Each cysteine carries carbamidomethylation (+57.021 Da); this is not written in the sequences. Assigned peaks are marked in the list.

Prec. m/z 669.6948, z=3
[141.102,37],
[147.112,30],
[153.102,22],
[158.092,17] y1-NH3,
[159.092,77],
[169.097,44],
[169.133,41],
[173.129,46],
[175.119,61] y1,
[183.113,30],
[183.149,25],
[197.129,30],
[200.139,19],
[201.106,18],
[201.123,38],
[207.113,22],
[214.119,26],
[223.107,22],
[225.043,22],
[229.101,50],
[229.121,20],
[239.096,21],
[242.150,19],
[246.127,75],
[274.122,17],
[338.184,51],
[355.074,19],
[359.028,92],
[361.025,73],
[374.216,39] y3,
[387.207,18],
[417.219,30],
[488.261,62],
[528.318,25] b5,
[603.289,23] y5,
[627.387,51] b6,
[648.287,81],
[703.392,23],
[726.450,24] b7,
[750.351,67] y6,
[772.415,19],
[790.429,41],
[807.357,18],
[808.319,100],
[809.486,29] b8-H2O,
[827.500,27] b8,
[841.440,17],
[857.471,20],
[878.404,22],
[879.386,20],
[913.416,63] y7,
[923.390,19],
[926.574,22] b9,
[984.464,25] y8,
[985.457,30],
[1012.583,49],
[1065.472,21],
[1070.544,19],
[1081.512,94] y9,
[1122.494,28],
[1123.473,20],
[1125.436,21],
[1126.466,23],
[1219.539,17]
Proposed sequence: KITNAVVTVPAYFNDAQR - 0.99
Elemental formula: C90H143N25O27; Monoisotopic mass: 2006.0585 Da; Precursor mass error: +2.0 ppm; Protein: Uncharacterized protein (RRG08_029548, A0AAE0XWC5); Location: 185-202; Protein's organism: Elysia crispata; Measured neutral mass: 2006.063 Da; Order not fixed by the main ion series: K1-A5, N14-D15, A16-Q17

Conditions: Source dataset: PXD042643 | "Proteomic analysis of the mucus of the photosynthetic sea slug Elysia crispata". The sample analysed here came from Elysia crispata. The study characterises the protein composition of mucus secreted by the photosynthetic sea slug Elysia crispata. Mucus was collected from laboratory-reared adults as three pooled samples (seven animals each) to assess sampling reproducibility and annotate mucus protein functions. Sample conditions: material: mucus; time: adult. Cleavage enzyme: trypsin. Fragmentation was carried out by HCD, with Q Exactive as the instrument.